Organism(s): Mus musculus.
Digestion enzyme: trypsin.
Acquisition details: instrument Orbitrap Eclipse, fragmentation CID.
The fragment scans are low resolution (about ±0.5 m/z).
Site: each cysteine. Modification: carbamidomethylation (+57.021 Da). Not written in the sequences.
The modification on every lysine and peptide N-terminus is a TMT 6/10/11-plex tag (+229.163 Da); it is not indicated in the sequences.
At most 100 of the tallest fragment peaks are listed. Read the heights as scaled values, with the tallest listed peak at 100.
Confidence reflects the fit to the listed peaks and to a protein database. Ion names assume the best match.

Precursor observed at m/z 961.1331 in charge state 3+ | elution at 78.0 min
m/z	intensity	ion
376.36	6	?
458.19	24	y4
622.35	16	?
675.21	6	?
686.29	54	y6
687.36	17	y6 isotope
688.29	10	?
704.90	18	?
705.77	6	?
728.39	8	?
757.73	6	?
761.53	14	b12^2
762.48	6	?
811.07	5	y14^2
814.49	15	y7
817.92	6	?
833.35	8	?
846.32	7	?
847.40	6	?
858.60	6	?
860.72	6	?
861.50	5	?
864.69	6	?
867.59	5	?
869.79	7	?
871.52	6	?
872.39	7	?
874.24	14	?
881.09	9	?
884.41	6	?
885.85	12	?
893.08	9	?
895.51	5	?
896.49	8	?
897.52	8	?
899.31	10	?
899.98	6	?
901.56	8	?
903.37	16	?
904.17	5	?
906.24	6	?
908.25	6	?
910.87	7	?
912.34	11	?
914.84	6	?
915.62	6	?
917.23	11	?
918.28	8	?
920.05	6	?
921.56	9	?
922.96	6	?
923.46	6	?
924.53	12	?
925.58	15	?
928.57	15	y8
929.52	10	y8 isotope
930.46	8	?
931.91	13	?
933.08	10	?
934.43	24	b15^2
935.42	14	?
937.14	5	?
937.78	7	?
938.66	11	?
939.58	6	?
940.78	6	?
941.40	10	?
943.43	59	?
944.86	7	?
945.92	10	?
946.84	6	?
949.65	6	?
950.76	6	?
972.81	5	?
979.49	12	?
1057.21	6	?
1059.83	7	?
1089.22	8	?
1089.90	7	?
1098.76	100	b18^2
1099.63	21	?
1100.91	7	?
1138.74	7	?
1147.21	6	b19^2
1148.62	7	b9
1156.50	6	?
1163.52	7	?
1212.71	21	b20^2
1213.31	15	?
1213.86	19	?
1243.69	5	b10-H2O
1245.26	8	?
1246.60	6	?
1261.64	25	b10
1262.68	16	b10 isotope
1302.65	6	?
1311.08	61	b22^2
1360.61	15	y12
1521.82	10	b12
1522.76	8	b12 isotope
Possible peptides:
#1 ASVLQMDSSIFLDDDSNQPMPVSR	high
Mods: only the fixed ones
Formula: C119[13C]4H198N31[15N]O43S2
Error: -2.1 ppm
Share of listed intensity explained: 39%
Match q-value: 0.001
Precursor neutral mass: 2880.377 Da